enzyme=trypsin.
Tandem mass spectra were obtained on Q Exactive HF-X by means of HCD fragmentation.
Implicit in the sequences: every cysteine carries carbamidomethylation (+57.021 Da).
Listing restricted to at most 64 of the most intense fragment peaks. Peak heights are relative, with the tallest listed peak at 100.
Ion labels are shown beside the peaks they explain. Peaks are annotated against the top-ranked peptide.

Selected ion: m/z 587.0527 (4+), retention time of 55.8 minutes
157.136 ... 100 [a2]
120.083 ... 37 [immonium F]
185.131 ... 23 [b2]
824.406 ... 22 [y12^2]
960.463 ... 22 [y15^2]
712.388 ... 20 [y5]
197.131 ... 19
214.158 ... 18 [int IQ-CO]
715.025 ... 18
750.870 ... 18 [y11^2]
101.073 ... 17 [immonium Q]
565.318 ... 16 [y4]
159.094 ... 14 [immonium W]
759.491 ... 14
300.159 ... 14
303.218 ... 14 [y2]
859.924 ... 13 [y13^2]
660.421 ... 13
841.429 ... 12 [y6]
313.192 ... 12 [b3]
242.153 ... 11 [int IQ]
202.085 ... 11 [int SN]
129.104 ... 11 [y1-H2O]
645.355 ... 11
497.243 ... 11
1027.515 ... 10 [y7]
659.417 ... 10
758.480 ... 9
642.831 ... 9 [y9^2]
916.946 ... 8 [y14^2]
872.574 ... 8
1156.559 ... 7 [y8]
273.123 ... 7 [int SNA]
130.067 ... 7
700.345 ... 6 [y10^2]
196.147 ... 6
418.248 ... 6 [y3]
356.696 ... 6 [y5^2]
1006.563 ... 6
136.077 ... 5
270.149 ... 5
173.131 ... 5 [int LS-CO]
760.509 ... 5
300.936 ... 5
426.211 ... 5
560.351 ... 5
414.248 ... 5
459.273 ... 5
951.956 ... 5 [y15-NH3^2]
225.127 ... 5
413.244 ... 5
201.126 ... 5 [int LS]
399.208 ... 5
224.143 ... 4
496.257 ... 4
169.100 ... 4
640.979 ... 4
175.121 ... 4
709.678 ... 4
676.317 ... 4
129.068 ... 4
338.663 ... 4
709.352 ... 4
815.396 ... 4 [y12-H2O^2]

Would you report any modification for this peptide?
No, nothing to report.

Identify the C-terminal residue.
That is lysine (K).

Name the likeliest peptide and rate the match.
#1 AIQLSNAFTDKEWEFFDRK	99%
Looks chimeric with: ADILVVATGLAK/2 at m/z 585.87, with b3 300.159, b4 413.244, y6 560.351, y7 659.417